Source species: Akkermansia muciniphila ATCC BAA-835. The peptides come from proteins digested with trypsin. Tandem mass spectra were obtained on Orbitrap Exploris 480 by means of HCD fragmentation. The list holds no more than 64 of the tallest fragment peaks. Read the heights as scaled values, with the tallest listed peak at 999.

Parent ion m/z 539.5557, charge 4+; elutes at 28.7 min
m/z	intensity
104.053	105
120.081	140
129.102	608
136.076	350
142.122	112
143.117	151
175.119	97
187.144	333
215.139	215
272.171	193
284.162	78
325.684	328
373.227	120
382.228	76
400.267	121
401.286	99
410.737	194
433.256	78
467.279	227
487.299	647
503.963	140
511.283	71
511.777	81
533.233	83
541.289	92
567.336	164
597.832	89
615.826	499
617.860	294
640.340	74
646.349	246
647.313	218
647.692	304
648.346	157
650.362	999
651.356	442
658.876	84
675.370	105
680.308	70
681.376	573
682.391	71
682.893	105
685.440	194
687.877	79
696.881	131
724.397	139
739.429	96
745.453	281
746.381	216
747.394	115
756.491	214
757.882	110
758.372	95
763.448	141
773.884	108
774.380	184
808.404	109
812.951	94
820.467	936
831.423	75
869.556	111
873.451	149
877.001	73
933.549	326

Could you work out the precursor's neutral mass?
2154.194 Da [(m/z − 1.00728) × 4].

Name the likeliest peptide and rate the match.
ITGMKDFKTSLLGIYSKPR
Confidence: very high

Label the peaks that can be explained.
104.053 [immonium M]; 120.081 [immonium F]; 136.076 [immonium Y]; 175.119 [y1]; 187.144 [a2]; 215.139 [b2]; 272.171 [y2]; 325.684 [y5(2+)]; 382.228 [y6(2+)]; 400.267 [y3]; 410.737 [y7(2+)]; 467.279 [y8(2+)]; 487.299 [y4]; 503.963 [y13(3+)]; 511.283 [y18(4+)]; 567.336 [y10(2+)]; 617.860 [y11(2+)]; 647.692 [y17(3+)]; 650.362 [y5]; 681.376 [y18(3+)]; 687.877 [b13-H2O(2+)]; 696.881 [b13(2+)]; 763.448 [y6]; 812.951 [y14(2+)]; 820.467 [y7]; 877.001 [y15(2+)]; 933.549 [y8]
Probably co-isolated: KFGGQEVIAGNIIIR (3+), giving 401.286 [y3]; 647.313 [b6]; 685.440 [y6]; 746.381 [b7]; 869.556 [y8]